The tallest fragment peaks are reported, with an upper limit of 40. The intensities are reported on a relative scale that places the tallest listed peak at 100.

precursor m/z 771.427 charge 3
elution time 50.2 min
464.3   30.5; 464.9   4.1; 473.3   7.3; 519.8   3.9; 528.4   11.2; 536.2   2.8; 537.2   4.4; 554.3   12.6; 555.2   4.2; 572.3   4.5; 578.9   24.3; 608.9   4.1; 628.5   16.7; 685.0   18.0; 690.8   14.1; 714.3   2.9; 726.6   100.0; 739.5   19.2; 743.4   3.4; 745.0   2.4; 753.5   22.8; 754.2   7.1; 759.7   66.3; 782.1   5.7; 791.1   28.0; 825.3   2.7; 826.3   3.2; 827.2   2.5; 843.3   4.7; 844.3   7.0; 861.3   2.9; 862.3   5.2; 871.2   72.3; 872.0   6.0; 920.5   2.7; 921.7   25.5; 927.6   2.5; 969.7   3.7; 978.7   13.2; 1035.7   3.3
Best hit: ELNNTC[Carbamidomethyl]EPVVTQPK[TMT6plex]PK[TMT6plex] (confidence 99%)
Modified residues: carbamidomethylation on C6, a TMT 6/10/11-plex tag on K14 and a TMT 6/10/11-plex tag on K16 | Elemental formula: C95[13C]8H172N24[15N]2O31S | Theoretical neutral mass: 2311.2612 Da | Explained intensity: 67% | Cleavages seen: 10 of 15 | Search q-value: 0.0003 | Order taken from the database: E1-L2, P8-V9, V10-T11, P13-K14, P15-K16
Peak labels: 726.6 -> y9^2; 871.2 -> y11^2; 464.3 -> y4^2; 791.1 -> y10^2; 921.7 -> y12^2; 578.9 -> b10^2 or y6^2; 628.5 -> y7^2; 690.8 -> y14^3; 978.7 -> y13^2; 554.3 -> b5-H2O; 528.4 -> y5^2; 473.3 -> y2; 844.3 -> b7-NH3; 843.3 -> b7-H2O; 572.3 -> b5; 1035.7 -> y14^2; 714.3 -> b6-H2O; 861.3 -> b7; 920.5 -> b14^2; 927.6 -> y4

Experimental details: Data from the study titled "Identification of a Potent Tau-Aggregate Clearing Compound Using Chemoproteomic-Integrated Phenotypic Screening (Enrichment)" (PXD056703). The sample derives from Homo sapiens. The sample: strain: SH-SY5Y; material: cell lysate; extract: streptavidin enrichment of probe-labelled proteins. The digesting enzyme was trypsin. These are CID spectra acquired on Orbitrap Fusion Lumos. MS2 resolution: low (0.5 m/z tolerance).